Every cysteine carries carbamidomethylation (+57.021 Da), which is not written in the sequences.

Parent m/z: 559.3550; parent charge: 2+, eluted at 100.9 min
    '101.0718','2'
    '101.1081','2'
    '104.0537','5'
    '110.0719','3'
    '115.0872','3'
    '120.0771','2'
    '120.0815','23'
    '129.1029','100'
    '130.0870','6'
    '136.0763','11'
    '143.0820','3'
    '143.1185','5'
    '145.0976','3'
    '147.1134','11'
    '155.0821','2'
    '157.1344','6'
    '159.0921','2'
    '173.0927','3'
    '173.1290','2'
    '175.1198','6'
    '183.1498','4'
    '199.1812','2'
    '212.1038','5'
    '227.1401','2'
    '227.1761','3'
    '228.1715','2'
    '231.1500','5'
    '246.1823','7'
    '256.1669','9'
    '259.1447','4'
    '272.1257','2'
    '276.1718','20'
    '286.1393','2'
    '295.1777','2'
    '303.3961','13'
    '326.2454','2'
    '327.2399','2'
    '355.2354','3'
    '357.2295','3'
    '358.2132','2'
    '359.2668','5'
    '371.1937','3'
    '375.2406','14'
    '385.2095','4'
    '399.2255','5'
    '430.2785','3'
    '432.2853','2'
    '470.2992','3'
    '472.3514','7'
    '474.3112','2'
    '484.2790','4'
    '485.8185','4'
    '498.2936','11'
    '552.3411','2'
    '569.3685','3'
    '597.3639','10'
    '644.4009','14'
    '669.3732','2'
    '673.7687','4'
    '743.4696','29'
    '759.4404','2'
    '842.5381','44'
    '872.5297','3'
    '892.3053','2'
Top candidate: FKVVGDLLVK [0.99]
Modified residues: none; Formula: C54H92N12O13; Monoisotopic mass: 1116.6907 Da; Precursor error: +4.3 ppm; Bonds covered: 8 of 9; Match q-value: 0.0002; Source protein: Mitochondrial proton/calcium exchanger protein (Letm1, P91927); Organism: Drosophila melanogaster; Measured neutral mass: 1116.695 Da; Order taken from the database: G5-D6
Identified fragments: imm. K (101.1081); imm. F (120.0815); y1-H2O (129.1029); y1-NH3 (130.0870); y1 (147.1134); internal LL-CO (199.1812); internal LL (227.1761); y2-H2O (228.1715); y2 (246.1823); internal VVG (256.1669); b2-NH3 (259.1447); internal VGD (272.1257); b2 (276.1718); internal GDL (286.1393); internal LLV (326.2454); internal KVV (327.2399); b3-H2O (357.2295); b3-NH3 (358.2132); y3 (359.2668); internal VVGD (371.1937); b3 (375.2406); internal VGDL (385.2095); internal GDLL (399.2255); y4 (472.3514); b4 (474.3112); y9 2+ (485.8185); y5-H2O (569.3685); y6 (644.4009); y7 (743.4696); b7 (759.4404); y8 (842.5381); b8 (872.5297)

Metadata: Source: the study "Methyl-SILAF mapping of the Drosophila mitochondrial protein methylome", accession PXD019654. Origin (species): Drosophila melanogaster. Protein digestion was performed with trypsin. Fragmentation used: HCD.